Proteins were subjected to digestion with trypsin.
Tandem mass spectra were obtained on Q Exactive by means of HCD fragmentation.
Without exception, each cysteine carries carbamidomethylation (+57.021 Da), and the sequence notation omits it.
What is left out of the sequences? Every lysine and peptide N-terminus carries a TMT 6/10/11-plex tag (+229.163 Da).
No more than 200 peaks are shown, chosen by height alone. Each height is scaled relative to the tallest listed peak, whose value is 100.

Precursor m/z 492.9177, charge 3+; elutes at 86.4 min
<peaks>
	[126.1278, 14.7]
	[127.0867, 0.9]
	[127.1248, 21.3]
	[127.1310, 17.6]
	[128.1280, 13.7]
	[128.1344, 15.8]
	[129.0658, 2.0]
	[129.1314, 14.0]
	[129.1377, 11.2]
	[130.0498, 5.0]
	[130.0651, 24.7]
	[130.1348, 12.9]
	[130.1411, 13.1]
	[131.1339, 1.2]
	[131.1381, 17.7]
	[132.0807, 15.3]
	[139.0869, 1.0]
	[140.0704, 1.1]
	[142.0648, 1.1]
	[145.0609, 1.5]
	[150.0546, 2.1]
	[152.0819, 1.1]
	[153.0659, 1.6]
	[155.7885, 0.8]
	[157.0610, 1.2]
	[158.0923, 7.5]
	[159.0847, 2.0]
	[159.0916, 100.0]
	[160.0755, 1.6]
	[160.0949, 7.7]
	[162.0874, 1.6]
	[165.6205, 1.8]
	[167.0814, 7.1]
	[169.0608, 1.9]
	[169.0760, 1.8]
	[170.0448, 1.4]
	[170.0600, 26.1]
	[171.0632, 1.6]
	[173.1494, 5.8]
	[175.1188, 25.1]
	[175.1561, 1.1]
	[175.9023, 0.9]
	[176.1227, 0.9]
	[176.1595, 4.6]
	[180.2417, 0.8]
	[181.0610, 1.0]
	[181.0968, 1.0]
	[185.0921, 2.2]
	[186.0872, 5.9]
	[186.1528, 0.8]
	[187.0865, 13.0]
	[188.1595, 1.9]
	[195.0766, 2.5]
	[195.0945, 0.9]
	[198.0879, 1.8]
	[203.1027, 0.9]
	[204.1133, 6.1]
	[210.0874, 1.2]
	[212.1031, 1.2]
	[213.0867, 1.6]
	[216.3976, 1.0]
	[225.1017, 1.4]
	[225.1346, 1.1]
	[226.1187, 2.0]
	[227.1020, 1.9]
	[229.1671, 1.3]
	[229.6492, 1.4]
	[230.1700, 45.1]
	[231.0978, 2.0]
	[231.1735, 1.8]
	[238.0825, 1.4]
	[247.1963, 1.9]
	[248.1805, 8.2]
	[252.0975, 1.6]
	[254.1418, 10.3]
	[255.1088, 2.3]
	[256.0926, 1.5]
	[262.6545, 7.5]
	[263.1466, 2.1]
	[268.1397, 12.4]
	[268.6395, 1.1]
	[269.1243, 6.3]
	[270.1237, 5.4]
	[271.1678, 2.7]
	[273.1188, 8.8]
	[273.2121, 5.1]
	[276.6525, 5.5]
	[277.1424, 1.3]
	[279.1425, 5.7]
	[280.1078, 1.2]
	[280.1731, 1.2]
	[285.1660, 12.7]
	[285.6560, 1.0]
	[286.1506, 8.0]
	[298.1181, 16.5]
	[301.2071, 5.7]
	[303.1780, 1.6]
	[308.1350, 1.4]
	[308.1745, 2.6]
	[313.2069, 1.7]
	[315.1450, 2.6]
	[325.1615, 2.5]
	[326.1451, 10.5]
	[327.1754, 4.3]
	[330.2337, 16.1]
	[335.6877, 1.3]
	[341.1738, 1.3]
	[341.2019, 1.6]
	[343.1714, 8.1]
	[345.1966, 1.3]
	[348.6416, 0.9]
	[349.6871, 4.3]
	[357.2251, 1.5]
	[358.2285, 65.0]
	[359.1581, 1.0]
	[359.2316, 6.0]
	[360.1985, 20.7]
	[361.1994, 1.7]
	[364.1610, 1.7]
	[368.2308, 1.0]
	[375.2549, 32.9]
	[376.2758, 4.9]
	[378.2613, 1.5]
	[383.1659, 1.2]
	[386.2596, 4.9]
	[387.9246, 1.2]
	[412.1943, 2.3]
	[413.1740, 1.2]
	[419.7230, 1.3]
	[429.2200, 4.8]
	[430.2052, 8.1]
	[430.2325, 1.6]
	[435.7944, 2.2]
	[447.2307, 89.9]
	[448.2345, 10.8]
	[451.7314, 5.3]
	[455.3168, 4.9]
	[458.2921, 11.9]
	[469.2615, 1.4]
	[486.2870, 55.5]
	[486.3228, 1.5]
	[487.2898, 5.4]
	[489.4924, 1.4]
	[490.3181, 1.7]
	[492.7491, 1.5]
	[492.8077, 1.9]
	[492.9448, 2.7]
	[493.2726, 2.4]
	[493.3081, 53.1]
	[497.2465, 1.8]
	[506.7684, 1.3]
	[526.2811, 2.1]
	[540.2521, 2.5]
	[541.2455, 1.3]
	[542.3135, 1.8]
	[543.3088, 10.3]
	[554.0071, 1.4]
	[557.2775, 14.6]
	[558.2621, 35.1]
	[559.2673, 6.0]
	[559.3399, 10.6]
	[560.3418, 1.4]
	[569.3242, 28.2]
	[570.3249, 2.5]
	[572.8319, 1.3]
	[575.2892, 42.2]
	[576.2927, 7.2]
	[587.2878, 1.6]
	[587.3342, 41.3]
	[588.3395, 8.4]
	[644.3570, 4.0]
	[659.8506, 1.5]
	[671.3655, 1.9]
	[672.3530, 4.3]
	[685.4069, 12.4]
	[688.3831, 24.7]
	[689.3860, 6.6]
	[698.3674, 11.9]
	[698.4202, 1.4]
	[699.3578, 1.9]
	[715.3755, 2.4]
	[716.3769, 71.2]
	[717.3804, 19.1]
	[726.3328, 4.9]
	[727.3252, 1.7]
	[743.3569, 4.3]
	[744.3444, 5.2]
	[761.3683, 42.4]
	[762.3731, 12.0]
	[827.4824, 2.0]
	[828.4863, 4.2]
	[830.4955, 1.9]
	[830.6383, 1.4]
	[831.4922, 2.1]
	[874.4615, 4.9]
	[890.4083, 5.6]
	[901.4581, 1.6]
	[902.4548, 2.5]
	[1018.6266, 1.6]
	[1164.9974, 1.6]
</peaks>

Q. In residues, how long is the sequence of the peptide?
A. Its length is 10 residues.

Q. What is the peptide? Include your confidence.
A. QQTEWQSGQR
Match confidence: 0.99

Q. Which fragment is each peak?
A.
* 175.1188 = y1 +R
* 303.1780 = y2 +Q
* 360.1985 = y3 +G
* 447.2307 = y4 +S
* 575.2892 = y5 +Q
* 761.3683 = y6 +W
* 890.4083 = y7 +E
* 358.2285 = b1 +Q
* 486.2870 = b2 +Q
* 587.3342 = b3 +T
* 716.3769 = b4 +E
* 902.4548 = b5 +W
* 158.0923 = y1-17
* 285.1660 = y2-18
* 286.1506 = y2-17
* 343.1714 = y3-17
* 429.2200 = y4-18
* 430.2052 = y4-17
* 557.2775 = y5-18
* 558.2621 = y5-17
* 279.1425 = y5-18^2
* 743.3569 = y6-18
* 744.3444 = y6-17
* 469.2615 = b2-17
* 569.3242 = b3-18
* 698.3674 = b4-18
* 330.2337 = a1
* 458.2921 = a2
* 559.3399 = a3
* 688.3831 = a4
* 874.4615 = a5
* 145.0609 = internal-SG
* 186.0872 = internal-GQ
* 203.1027 = internal-TE-28
* 213.0867 = internal-TE-18
* 231.0978 = internal-TE
* 255.1088 = internal-QSG-18
* 273.1188 = internal-QSG
* 315.1450 = internal-WQ
* 359.1581 = internal-QTE
* 159.0916 = immonium W
* 230.1700 = cleaved tag
* 126.1278 = tag reporter
* 127.1248 = tag reporter
* 127.1310 = tag reporter
* 128.1280 = tag reporter
* 128.1344 = tag reporter
* 129.1314 = tag reporter
* 129.1377 = tag reporter
* 130.1348 = tag reporter
* 130.1411 = tag reporter
* 131.1339 = tag reporter
* 131.1381 = tag reporter
* 160.0949 = immonium W isotope
* 176.1227 = y1 isotope
* 231.1735 = cleaved tag isotope
* 359.2316 = b1 isotope
* 361.1994 = y3 isotope
* 448.2345 = y4 isotope
* 487.2898 = b2 isotope
* 559.2673 = y5-17 isotope
* 560.3418 = a3 isotope
* 570.3249 = b3-18 isotope
* 576.2927 = y5 isotope
* 588.3395 = b3 isotope
* 689.3860 = a4 isotope
* 717.3804 = b4 isotope
* 762.3731 = y6 isotope